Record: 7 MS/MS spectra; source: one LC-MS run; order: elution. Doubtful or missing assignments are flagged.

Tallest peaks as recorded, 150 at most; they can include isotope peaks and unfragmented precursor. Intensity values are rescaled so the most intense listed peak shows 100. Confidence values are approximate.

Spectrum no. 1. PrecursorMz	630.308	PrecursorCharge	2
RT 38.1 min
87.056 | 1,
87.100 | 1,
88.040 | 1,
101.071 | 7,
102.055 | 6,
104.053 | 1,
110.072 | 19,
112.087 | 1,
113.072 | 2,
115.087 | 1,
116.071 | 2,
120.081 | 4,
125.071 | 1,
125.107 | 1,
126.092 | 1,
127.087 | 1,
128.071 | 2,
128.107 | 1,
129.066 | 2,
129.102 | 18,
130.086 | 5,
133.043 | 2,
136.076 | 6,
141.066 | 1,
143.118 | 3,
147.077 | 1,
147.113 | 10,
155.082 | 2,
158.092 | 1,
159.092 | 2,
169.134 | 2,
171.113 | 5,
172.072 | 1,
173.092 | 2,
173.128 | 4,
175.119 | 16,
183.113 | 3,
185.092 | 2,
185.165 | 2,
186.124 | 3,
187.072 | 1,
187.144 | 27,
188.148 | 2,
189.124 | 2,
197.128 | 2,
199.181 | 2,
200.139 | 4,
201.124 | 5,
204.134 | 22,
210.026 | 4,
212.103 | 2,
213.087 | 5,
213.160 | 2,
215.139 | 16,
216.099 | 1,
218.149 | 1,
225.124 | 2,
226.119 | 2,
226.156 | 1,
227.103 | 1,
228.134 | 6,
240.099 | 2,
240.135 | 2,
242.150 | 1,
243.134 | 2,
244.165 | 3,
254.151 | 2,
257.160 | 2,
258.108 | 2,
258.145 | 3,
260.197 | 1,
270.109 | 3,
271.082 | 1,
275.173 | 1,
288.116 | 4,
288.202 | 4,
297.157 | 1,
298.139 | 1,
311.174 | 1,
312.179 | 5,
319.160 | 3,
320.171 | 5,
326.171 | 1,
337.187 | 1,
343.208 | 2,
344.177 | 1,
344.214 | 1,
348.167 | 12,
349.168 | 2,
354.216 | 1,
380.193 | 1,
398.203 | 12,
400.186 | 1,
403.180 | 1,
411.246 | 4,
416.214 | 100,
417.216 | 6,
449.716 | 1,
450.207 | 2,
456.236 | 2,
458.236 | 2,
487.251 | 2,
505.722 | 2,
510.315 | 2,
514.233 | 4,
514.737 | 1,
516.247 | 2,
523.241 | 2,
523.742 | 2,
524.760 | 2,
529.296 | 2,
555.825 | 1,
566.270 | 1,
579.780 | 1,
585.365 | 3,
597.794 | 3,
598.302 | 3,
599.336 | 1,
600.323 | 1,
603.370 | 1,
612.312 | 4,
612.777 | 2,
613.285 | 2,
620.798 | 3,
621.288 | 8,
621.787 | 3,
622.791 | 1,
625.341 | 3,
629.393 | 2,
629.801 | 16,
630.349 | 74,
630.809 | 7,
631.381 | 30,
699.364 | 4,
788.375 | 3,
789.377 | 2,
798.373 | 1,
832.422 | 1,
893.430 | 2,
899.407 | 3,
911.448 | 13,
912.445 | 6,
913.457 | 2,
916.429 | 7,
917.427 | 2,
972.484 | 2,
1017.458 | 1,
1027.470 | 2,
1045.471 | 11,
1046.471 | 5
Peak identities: [(175.119, "y1"), (312.179, "y2"), (411.246, "y3"), (510.315, "y4"), (625.341, "y5"), (788.375, "y6"), (916.429, "y7"), (1045.471, "y8"), (523.241, "y8++"), (579.780, "y9++"), (215.139, "b2"), (344.177, "b3"), (158.092, "y1-NH3"), (899.407, "y7-NH3"), (449.716, "y7-H2O++"), (450.207, "y7-NH3++"), (1027.470, "y8-H2O"), (514.233, "y8-H2O++"), (197.128, "b2-H2O"), (326.171, "b3-H2O"), (187.144, "a2"), (88.040, "Imm-D"), (101.071, "Imm-Q"), (102.055, "Imm-E"), (104.053, "Imm-M"), (110.072, "Imm-H"), (112.087, "Imm-R-NH3"), (188.148, "a2 isotope"), (514.737, "y8-H2O++ isotope"), (523.742, "y8++ isotope"), (789.377, "y6 isotope"), (917.427, "y7 isotope"), (1046.471, "y8 isotope")]
Candidates, best first: {"TLEQM(diox)DVVHR": "90%"}

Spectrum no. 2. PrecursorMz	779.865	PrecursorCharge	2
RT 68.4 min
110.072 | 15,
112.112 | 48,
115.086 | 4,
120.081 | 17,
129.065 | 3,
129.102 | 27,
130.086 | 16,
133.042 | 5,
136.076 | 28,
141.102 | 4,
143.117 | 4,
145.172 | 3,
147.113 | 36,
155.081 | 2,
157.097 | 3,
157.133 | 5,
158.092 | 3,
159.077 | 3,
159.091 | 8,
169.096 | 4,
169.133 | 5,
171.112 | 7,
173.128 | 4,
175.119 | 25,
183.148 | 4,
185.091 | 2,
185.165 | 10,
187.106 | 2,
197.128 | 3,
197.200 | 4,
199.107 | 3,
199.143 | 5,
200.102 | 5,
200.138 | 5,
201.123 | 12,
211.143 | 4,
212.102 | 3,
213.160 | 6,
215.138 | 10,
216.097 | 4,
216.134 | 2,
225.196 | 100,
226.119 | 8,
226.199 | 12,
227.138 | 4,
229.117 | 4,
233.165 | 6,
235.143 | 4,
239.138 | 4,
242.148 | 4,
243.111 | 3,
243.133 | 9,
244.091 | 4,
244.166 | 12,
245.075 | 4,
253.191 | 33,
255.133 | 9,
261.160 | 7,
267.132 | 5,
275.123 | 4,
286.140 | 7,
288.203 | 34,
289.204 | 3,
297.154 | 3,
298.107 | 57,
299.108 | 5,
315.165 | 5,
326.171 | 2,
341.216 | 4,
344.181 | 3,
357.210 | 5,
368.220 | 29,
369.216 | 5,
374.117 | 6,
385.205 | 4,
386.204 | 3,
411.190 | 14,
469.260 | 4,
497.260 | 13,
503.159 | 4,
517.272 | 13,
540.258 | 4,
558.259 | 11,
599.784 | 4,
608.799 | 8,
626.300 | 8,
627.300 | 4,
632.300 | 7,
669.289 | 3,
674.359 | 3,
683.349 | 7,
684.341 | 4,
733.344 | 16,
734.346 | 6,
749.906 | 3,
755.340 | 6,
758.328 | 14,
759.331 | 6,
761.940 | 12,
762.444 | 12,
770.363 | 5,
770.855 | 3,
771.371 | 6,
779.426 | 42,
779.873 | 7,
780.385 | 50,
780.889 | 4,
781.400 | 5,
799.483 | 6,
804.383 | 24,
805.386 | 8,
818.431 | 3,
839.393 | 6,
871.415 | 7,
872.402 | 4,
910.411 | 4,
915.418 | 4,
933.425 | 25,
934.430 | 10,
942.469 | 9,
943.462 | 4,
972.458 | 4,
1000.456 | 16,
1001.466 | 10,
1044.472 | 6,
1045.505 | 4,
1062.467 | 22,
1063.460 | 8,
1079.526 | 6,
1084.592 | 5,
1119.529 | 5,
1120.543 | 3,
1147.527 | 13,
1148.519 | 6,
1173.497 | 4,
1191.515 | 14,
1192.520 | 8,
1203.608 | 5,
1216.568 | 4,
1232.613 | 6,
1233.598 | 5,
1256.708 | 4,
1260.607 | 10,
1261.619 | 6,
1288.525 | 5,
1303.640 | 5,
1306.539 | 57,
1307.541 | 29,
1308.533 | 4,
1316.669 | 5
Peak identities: [(175.119, "y1"), (288.203, "y2"), (517.272, "y4"), (632.300, "y5"), (733.344, "y6"), (804.383, "y7"), (933.425, "y8"), (1062.467, "y9"), (1191.515, "y10"), (1306.539, "y11"), (253.191, "b2"), (368.220, "b3"), (497.260, "b4"), (626.300, "b5"), (755.340, "b6"), (158.092, "y1-NH3"), (915.418, "y8-H2O"), (1173.497, "y10-H2O"), (1288.525, "y11-H2O"), (112.112, "a1"), (225.196, "a2"), (770.855, "precursor-H2O++"), (201.123, "internal LD-CO"), (229.117, "internal LD"), (245.075, "internal DE"), (374.117, "internal DEE"), (503.159, "internal DEEE"), (226.199, "a2 isotope"), (289.204, "y2 isotope"), (627.300, "b5 isotope"), (734.346, "y6 isotope"), (805.386, "y7 isotope"), (934.430, "y8 isotope"), (1192.520, "y10 isotope"), (1307.541, "y11 isotope")]
Candidates, best first: {"(+26)-LLDEEEATDNDLR": "80%", "anything else": "20%"}

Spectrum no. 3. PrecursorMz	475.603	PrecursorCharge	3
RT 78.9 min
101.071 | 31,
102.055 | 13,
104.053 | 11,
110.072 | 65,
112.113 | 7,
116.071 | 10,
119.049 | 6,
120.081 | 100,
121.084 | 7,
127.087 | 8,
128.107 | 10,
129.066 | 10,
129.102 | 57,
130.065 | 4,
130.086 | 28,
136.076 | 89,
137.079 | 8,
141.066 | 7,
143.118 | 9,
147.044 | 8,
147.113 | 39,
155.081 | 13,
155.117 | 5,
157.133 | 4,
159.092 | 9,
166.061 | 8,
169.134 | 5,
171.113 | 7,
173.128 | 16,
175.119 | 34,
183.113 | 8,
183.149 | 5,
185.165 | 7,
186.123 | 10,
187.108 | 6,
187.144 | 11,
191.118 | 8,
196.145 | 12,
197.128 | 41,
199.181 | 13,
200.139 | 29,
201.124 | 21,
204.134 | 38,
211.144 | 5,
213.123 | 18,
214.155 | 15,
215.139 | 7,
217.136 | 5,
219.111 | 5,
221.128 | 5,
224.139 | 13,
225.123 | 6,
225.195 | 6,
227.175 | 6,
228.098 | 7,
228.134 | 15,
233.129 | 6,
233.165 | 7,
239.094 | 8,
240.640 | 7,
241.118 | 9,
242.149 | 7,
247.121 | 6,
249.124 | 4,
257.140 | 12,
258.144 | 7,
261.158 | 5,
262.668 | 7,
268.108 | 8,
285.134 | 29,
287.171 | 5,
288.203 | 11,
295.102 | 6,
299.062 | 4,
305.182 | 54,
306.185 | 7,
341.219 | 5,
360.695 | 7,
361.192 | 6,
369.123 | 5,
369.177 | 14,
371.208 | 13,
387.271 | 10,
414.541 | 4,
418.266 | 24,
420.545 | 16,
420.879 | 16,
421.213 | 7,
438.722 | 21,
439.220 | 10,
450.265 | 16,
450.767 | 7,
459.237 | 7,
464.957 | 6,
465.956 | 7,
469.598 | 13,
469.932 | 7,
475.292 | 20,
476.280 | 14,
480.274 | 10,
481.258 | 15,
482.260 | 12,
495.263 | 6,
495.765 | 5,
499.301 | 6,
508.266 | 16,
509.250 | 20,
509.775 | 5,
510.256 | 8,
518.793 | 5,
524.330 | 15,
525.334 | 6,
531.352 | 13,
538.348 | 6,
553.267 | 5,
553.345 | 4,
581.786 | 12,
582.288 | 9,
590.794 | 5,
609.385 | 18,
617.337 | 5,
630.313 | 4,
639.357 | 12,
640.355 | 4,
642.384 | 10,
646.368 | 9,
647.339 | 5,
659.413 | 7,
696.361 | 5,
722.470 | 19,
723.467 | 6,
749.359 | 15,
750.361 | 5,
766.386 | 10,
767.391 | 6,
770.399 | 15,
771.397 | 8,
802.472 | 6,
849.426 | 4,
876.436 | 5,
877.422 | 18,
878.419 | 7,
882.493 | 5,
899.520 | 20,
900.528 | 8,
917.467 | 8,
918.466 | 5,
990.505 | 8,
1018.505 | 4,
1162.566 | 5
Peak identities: [(147.113, "y1"), (204.134, "y2"), (305.182, "y3"), (418.266, "y4"), (531.352, "y5"), (659.413, "y6"), (802.472, "y7"), (899.520, "y8"), (450.265, "y8++"), (518.793, "y9++"), (242.149, "b2"), (766.386, "b6"), (129.102, "y1-H2O"), (130.086, "y1-NH3"), (186.123, "y2-H2O"), (187.108, "y2-NH3"), (287.171, "y3-H2O"), (201.124, "y4-NH3++"), (642.384, "y6-NH3"), (882.493, "y8-NH3"), (224.139, "b2-H2O"), (225.123, "b2-NH3"), (371.208, "b3-H2O"), (508.266, "b4-H2O"), (509.250, "b4-NH3"), (749.359, "b6-NH3"), (876.436, "b7-H2O"), (877.422, "b7-NH3"), (438.722, "b7-H2O++"), (990.505, "b8-NH3"), (495.263, "b8-H2O++"), (101.071, "a1"), (214.155, "a2"), (469.598, "precursor-H2O+++"), (187.144, "internal IT-CO"), (197.128, "internal IT-H2O"), (199.181, "internal LI-CO"), (213.123, "internal PE(me)-CO"), (215.139, "internal IT"), (227.175, "internal LI"), (233.165, "internal LF-CO"), (241.118, "internal PE(me)"), (257.140, "internal FH-CO"), (261.158, "internal LF"), (285.134, "internal FH"), (369.177, "internal PE(me)Q"), (482.260, "internal PE(me)QL"), (110.072, "Imm-H"), (120.081, "Imm-F"), (121.084, "Imm-F isotope"), (306.185, "y3 isotope"), (439.220, "b7-H2O++ isotope"), (450.767, "y8++ isotope"), (469.932, "precursor-H2O+++ isotope"), (495.765, "b8-H2O++ isotope"), (510.256, "b4-NH3 isotope"), (750.361, "b6-NH3 isotope"), (767.391, "b6 isotope"), (878.419, "b7-NH3 isotope"), (900.528, "y8 isotope")]
Candidates, best first: {"QLFHPE(me)QLITGK": "75%", "QIFHPE(me)QLITGK": "15%"}
These differ only by I and L, which have the same mass.

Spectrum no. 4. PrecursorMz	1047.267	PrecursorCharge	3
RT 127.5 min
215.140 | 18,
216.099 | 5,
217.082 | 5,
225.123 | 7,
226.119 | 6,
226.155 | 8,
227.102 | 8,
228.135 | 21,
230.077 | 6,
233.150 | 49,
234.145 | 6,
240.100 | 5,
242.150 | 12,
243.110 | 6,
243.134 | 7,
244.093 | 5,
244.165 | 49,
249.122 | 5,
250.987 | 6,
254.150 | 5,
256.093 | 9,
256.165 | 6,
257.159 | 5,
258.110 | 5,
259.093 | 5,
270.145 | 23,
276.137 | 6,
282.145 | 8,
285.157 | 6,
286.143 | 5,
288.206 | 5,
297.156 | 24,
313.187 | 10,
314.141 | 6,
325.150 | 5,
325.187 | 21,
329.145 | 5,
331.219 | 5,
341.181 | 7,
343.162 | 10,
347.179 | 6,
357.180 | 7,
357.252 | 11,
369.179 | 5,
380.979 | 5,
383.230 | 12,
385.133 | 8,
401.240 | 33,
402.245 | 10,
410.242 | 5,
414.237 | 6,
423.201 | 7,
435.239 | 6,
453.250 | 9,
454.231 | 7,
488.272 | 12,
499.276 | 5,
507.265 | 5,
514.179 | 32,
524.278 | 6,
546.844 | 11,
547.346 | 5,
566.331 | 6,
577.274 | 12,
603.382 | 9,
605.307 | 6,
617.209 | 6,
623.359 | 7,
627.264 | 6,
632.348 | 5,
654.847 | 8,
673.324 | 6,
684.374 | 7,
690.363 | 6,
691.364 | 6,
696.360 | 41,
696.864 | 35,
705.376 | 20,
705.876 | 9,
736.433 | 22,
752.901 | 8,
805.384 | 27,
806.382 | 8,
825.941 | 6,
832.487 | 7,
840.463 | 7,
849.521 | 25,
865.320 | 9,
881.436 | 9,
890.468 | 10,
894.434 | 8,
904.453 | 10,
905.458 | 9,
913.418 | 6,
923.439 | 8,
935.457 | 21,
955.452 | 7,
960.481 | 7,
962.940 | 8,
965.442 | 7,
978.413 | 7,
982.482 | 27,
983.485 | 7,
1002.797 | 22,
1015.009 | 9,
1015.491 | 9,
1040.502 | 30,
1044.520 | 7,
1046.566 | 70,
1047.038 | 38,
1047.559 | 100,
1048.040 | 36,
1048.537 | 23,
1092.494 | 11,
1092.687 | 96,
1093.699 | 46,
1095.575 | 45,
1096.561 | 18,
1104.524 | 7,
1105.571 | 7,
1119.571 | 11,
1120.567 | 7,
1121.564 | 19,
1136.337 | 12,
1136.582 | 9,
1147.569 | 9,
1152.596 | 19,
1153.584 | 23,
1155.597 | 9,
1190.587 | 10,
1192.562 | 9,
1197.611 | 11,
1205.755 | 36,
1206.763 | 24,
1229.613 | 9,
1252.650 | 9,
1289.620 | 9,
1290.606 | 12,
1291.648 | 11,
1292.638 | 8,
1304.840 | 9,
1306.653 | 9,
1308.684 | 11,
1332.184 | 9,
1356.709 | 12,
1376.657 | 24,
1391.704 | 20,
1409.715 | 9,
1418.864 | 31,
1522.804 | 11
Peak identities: [(244.165, "y2"), (357.252, "y3"), (1092.687, "y10"), (546.844, "y10++"), (1205.755, "y11"), (603.382, "y11++"), (1304.840, "y12"), (1418.864, "y14"), (256.093, "b2"), (385.133, "b3"), (514.179, "b4"), (627.264, "b5"), (982.482, "b8"), (1095.575, "b9"), (1152.596, "b10"), (605.307, "b11++"), (1308.684, "b12"), (654.847, "b12++"), (1409.715, "b13"), (705.376, "b13++"), (1522.804, "b14"), (226.155, "y2-H2O"), (965.442, "b8-NH3"), (1192.562, "b11-NH3"), (1291.648, "b12-NH3"), (1391.704, "b13-H2O"), (696.360, "b13-H2O++"), (752.901, "b14-H2O++"), (228.135, "internal LGG"), (243.110, "internal QGG"), (313.187, "internal IAQ"), (325.187, "internal LPN"), (357.180, "internal ELN"), (414.237, "internal TIAQ"), (547.346, "y10++ isotope"), (696.864, "b13-H2O++ isotope"), (705.876, "b13++ isotope"), (983.485, "b8 isotope"), (1093.699, "y10 isotope"), (1206.763, "y11 isotope")]
Candidates, best first: {"(+26)-NDEELNKLLGGVTIAQGGVLPNIQAVLLPK": "65%", "anything else": "35%"}

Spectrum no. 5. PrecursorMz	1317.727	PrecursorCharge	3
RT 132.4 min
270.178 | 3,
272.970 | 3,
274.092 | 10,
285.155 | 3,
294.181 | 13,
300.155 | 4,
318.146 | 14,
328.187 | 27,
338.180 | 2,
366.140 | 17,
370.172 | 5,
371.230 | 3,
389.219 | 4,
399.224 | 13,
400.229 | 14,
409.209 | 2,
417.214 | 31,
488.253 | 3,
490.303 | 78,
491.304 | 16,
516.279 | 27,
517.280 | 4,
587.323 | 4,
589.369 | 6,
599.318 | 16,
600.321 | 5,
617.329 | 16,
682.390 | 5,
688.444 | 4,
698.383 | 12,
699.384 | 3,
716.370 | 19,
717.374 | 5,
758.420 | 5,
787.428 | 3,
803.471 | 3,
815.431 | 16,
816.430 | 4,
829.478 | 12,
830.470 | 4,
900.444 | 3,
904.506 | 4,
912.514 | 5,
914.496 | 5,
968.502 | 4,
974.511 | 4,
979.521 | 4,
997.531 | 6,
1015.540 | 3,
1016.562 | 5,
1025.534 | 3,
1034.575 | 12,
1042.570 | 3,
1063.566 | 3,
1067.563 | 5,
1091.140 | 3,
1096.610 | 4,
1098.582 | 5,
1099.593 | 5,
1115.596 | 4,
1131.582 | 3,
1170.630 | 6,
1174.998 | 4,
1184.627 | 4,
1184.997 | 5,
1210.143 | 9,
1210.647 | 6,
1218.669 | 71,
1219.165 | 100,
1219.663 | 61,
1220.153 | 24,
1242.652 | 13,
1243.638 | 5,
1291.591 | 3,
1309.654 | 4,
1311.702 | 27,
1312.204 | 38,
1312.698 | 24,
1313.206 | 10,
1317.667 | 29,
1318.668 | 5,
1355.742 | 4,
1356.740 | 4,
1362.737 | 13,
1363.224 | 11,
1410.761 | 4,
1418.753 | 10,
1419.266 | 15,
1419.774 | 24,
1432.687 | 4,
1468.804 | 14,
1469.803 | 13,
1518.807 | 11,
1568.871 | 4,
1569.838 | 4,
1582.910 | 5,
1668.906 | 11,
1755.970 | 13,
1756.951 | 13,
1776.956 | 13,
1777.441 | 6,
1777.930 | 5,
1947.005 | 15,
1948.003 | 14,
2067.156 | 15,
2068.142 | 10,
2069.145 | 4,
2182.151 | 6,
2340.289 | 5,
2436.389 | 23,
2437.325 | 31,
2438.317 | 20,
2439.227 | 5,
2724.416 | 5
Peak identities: [(294.181, "y2"), (490.303, "y4"), (589.369, "y5"), (688.444, "y6"), (803.471, "y7"), (904.506, "y8"), (1242.652, "y11"), (1355.742, "y12"), (1468.804, "y13"), (1755.970, "y16"), (2067.156, "y19"), (2182.151, "y20"), (2340.289, "y22"), (1170.630, "y22++"), (2437.325, "y23"), (2724.416, "y25"), (1362.737, "y25++"), (1568.871, "y29++"), (1776.956, "y33++"), (328.187, "b3"), (399.224, "b4"), (716.370, "b7"), (815.431, "b8"), (914.496, "b9"), (1015.540, "b10"), (1668.906, "b16"), (1210.143, "y23-H2O++"), (1410.761, "y26-NH3++"), (997.531, "b10-H2O"), (1096.610, "b11-H2O"), (371.230, "a4"), (1311.702, "precursor-H2O+++"), (300.155, "internal EVA"), (318.146, "internal PGY"), (417.214, "internal PGYV"), (516.279, "internal PGYVV"), (617.329, "internal PGYVVT"), (491.304, "y4 isotope"), (517.280, "internal PGYVV isotope"), (717.374, "b7 isotope"), (816.430, "b8 isotope"), (1210.647, "y23-H2O++ isotope"), (1356.740, "y12 isotope"), (1469.803, "y13 isotope"), (2438.317, "y23 isotope")]
Candidates, best first: {"VEVAPGYVVTVLTWPGTN(deam)PTLSSILLNSHTDVVPVFK": "50%", "VEVAPGYVVTVLTWPGTNPTLSSILLNSHTDVVPVFK at M+1": "20%", "anything else": "30%"}
A deamidated peptide is hard to tell from a heavier isotope of the unmodified one.

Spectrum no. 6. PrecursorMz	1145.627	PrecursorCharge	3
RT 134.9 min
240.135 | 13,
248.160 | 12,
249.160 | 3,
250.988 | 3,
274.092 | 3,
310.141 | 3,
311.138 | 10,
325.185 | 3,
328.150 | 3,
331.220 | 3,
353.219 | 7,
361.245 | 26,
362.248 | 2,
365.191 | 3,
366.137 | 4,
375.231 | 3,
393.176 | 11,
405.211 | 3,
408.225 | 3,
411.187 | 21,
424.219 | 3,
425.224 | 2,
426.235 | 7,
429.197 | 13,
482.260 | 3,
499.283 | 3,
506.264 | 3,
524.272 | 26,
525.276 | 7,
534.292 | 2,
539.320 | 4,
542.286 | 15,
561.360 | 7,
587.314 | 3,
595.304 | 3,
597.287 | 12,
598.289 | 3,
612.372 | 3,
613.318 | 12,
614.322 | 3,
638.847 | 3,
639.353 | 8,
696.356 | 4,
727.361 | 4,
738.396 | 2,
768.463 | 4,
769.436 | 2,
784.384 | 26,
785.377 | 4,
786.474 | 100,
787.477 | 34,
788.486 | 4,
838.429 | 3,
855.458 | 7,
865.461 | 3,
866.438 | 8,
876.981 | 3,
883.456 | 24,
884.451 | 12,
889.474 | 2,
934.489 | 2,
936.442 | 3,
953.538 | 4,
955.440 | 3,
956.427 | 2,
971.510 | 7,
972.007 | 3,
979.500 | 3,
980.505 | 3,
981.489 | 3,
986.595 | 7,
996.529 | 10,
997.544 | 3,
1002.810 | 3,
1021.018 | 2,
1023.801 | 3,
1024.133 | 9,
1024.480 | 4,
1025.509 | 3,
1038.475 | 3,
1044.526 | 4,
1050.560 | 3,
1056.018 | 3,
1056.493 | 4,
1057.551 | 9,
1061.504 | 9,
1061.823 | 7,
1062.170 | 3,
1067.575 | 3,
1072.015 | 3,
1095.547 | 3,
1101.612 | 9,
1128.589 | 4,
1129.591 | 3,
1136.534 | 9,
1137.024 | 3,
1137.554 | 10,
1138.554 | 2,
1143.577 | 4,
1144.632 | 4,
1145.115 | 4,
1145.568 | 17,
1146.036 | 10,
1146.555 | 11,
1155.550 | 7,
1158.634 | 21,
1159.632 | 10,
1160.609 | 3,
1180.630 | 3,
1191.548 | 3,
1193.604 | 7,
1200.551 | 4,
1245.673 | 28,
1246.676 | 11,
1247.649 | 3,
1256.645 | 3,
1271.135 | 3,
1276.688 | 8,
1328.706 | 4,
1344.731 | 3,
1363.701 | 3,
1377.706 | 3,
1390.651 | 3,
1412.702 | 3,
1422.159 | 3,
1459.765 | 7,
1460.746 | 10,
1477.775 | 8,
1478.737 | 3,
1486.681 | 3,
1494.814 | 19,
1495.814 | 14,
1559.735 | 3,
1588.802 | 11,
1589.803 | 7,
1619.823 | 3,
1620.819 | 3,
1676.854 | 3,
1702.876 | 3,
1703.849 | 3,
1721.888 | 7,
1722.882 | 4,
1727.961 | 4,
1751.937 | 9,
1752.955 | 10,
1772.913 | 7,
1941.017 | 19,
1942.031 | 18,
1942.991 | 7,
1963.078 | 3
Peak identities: [(248.160, "y2"), (361.245, "y3"), (561.360, "y5"), (786.474, "y7"), (986.595, "y9"), (1101.612, "y10"), (1158.634, "y11"), (1245.673, "y12"), (1344.731, "y13"), (1459.765, "y14"), (1588.802, "y15"), (1772.913, "y17"), (1941.017, "y19"), (1276.688, "y25++"), (328.150, "b3"), (429.197, "b4"), (542.286, "b5"), (613.318, "b6"), (727.361, "b7"), (784.384, "b8"), (883.456, "b9"), (996.529, "b10"), (1067.575, "b11"), (1494.814, "b15"), (768.463, "y7-H2O"), (769.436, "y7-NH3"), (310.141, "b3-H2O"), (411.187, "b4-H2O"), (524.272, "b5-H2O"), (595.304, "b6-H2O"), (979.500, "b10-NH3"), (1477.775, "b15-NH3"), (855.458, "a9"), (240.135, "internal PAA"), (325.185, "internal NLP"), (353.219, "internal LPAA"), (426.235, "internal TVPQ"), (482.260, "internal PAAIE"), (539.320, "internal PQSIL"), (597.287, "internal PAAIED"), (362.248, "y3 isotope"), (525.276, "b5-H2O isotope"), (598.289, "internal PAAIED isotope"), (614.322, "b6 isotope"), (787.477, "y7 isotope"), (788.486, "y7 2nd isotope"), (980.505, "b10-NH3 isotope"), (1159.632, "y11 isotope"), (1246.676, "y12 isotope"), (1495.814, "b15 isotope"), (1589.803, "y15 isotope"), (1942.031, "y19 isotope")]
Candidates, best first: {"(+26)-EATTLANGVLASLNLPAAIEDVSGDTVPQSILTK": "90%"}

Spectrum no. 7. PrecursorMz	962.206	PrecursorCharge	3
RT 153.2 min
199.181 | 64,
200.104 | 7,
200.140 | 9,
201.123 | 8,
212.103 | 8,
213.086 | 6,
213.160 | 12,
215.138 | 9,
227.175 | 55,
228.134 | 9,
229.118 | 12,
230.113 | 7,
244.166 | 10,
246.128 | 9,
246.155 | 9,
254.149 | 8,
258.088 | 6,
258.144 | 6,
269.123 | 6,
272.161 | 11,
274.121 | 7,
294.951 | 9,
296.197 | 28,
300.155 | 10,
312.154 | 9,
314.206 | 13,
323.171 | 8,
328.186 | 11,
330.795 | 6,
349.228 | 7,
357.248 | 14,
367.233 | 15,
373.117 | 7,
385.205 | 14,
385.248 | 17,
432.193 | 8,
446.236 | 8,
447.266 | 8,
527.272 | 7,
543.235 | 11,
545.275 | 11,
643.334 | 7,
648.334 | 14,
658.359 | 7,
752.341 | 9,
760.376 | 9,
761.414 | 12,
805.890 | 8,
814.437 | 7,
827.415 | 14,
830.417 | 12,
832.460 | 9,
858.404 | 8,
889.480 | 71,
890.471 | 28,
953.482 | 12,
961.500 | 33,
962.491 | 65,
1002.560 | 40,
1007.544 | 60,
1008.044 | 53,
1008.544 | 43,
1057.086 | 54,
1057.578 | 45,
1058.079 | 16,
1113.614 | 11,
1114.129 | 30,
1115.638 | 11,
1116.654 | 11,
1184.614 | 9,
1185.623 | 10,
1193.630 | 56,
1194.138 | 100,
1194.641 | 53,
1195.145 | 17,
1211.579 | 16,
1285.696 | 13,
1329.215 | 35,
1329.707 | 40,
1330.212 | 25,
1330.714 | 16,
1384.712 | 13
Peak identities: [(446.236, "y4"), (648.334, "y6"), (761.414, "y7"), (832.460, "y8"), (889.480, "y9"), (1002.560, "y10"), (1115.638, "y11"), (1007.544, "y19++"), (1057.086, "y20++"), (1113.614, "y21++"), (1193.630, "y22++"), (1285.696, "y24++"), (1329.215, "y25++"), (227.175, "b2"), (314.206, "b3"), (385.248, "b4"), (658.359, "b6"), (1185.623, "b11"), (814.437, "y8-H2O"), (1184.614, "y22-H2O++"), (296.197, "b3-H2O"), (367.233, "b4-H2O"), (199.181, "a2"), (357.248, "a4"), (200.140, "internal NI-CO"), (201.123, "internal LS"), (213.160, "internal IV"), (215.138, "internal IT"), (228.134, "internal NI"), (229.118, "internal LD"), (246.128, "internal IC(cam)-CO"), (254.149, "internal LSA-H2O"), (272.161, "internal LSA"), (274.121, "internal IC(cam)"), (432.193, "internal SAIC(cam)"), (1008.044, "y19++ isotope"), (1008.544, "y19++ 2nd isotope"), (1194.138, "y22++ isotope"), (1194.641, "y22++ 2nd isotope"), (1195.145, "y22++ 3rd isotope"), (1329.707, "y25++ isotope"), (1330.212, "y25++ 2nd isotope"), (1330.714, "y25++ 3rd isotope")]
Candidates, best first: {"ILSAIC(cam)IVGEENILDKLLGAITTAAER at M+1": "99%"}

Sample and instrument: Organism: Homo sapiens. Peptides were produced with trypsin as the protease. The instrument was Q Exactive Plus, and the fragmentation method was HCD.